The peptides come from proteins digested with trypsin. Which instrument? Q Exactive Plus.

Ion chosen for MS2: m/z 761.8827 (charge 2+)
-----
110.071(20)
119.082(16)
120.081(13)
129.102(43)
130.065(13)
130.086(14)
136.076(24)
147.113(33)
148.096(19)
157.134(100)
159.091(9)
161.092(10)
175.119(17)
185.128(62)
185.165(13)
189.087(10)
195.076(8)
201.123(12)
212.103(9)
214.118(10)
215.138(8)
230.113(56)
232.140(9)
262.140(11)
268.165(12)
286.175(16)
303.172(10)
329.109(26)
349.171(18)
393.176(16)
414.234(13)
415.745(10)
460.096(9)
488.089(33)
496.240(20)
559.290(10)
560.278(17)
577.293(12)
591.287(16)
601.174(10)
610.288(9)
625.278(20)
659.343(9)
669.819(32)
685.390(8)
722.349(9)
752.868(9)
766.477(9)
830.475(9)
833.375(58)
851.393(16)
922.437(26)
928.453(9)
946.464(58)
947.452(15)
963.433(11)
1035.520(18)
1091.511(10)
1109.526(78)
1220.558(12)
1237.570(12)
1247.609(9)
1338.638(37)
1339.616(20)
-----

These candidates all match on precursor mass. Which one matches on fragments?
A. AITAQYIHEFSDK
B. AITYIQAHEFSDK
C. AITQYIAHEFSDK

C, AITQYIAHEFSDK.

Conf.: 99%
Ion assignments:
* 110.07 = imm. H
* 120.08 = imm. F
* 129.10 = y1-H2O
* 130.09 = y1-NH3
* 136.08 = imm. Y
* 147.11 = y1
* 157.13 = a2
* 185.13 = b2
* 212.10 = int. TQ-H2O
* 215.14 = int. IT
* 230.11 = int. TQ
* 262.14 = y2
* 268.17 = b3-H2O
* 286.18 = b3
* 349.17 = y3
* 393.18 = int. TQY
* 414.23 = b4
* 496.24 = y4
* 559.29 = b5-H2O
* 577.29 = b5
* 610.29 = y10-H2O²⁺
* 625.28 = y5
* 669.82 = y11²⁺
* 752.87 = prec-H2O²⁺
* 833.38 = y7
* 928.45 = y8-H2O
* 946.46 = y8
* 1091.51 = y9-H2O
* 1109.53 = y9
* 1220.56 = y10-NH3
* 1338.64 = y11